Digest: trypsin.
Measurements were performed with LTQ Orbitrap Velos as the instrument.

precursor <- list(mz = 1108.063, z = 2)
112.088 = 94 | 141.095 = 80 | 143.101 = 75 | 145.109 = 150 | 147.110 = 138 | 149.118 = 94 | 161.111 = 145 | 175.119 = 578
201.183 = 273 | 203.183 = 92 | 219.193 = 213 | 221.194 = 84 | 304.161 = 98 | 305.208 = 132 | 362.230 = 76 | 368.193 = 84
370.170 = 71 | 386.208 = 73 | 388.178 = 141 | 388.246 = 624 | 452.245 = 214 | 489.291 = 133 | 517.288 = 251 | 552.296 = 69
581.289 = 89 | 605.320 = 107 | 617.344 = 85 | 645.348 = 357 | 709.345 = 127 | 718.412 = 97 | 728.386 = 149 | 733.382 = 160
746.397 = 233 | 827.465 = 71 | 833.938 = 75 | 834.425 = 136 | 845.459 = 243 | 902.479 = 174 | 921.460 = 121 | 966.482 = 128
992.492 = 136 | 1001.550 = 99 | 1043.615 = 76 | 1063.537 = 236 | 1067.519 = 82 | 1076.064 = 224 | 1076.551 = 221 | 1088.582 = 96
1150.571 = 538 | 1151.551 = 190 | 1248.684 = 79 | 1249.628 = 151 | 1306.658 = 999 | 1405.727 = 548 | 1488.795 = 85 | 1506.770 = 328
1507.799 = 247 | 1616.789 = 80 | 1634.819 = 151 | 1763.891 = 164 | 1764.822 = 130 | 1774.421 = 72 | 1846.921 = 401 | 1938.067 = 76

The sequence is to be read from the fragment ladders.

A precursor at m/z 1108.063 with charge 2+ means a neutral mass of 2214.111 Da.

The y ions, taken from the C-terminus, build up from water plus a proton (19.018):
y1 175.119: +156.101 = R
y2 304.161: +129.042 = E
y(n) 605.320: +301.159 = residues not identified by this step
y(n) 733.382: +128.062 = a gap that may be Q, or A + G (this step gives no order)
y(n) 834.425: +101.043 = T
y(n) 921.460: +87.035 = S
y(n) 992.492: +71.032 = A
y(n) 1063.537: +71.045 = A
y(n) 1150.571: +87.034 = S
y(n) 1249.628: +99.057 = V
y(n) 1306.658: +57.030 = G
y(n) 1405.727: +99.069 = V
y(n) 1506.770: +101.043 = T
y(n) 1634.819: +128.049 = Q
Mass difference, last y ion to MH+: 580.30 = a gap that may be E + F, or E + M(+15.99), after taking off the terminal +304.21 (this step gives no order)

b-ion series, N-terminus onward, starting at 1.007 (a proton):
b1 452.245: +451.238 = M(+15.99) with the terminal +304.21
b2 581.289: +129.044 = E
b3 709.345: +128.056 = Q
b(n) 966.482: +257.137 = a gap that may be R + T (this step gives no order)

Sequence with mass gaps: [iTRAQ8plex]-M[Oxidation]EQTVGVSAAST(128.062 Da)(301.159 Da)ER.

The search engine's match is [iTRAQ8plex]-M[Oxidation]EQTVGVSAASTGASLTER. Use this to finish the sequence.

GA accounts for the 128.062 gap (calc. 128.059).
SLT accounts for the 301.159 gap (calc. 301.164).
The whole peptide comes to 2214.110 Da, against 2214.111 measured.

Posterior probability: 99%
Assigned peaks: 112.088 is imm. R-NH3; 175.119 is y1; 304.161 is y2; 388.178 is y3-NH3; 452.245 is b1; 517.288 is b2-CH4SO; 581.289 is b2; 605.320 is y5; 645.348 is b3-CH4SO; 709.345 is b3; 733.382 is y7; 746.397 is b4-CH4SO; 834.425 is y8; 845.459 is b5-CH4SO; 902.479 is b6-CH4SO; 921.460 is y9; 966.482 is b6; 992.492 is y10; 1001.550 is b7-CH4SO; 1063.537 is y11; 1076.064 is p-CH4SO++; 1088.582 is b8-CH4SO; 1150.571 is y12; 1249.628 is y13; 1306.658 is y14; 1405.727 is y15; 1506.770 is y16; 1634.819 is y17; 1763.891 is y18